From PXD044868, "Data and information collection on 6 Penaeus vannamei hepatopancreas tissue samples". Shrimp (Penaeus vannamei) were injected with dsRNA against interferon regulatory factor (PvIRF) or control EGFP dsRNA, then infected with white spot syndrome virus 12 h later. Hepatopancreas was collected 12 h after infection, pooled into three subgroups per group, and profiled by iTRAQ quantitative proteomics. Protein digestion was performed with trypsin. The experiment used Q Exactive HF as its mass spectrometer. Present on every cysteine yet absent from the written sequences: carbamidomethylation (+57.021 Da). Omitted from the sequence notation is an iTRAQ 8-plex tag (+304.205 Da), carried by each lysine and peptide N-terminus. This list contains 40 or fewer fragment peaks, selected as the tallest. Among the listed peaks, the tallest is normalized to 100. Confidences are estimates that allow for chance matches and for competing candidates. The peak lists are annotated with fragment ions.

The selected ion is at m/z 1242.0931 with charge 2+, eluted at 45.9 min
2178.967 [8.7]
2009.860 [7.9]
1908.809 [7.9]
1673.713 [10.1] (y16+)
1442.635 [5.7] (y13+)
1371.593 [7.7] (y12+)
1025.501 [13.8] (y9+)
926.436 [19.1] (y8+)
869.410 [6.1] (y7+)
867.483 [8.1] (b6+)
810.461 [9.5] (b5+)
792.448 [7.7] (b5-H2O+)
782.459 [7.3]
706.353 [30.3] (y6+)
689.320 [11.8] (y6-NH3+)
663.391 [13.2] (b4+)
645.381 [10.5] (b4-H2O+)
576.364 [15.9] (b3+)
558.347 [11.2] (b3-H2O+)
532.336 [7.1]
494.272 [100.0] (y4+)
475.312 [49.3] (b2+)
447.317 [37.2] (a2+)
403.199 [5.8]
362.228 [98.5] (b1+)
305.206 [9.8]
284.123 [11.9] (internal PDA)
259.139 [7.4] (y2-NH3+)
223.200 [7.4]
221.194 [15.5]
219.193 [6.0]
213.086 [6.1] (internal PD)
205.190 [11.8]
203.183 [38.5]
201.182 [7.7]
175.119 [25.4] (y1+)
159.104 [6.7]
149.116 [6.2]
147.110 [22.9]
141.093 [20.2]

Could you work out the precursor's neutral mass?
The m/z less the proton mass (1.00728), all multiplied by 2, is 2482.172 Da.

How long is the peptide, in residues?
Residues: 21.

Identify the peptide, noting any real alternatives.
GITSFGSSAGCEVGYPDAFTR [0.99]

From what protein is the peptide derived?
Chymotrypsin BII (P36178), residues 235 to 255.

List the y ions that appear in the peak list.
y1, y4, y6, y7, y8, y9, y12, y13 and y16.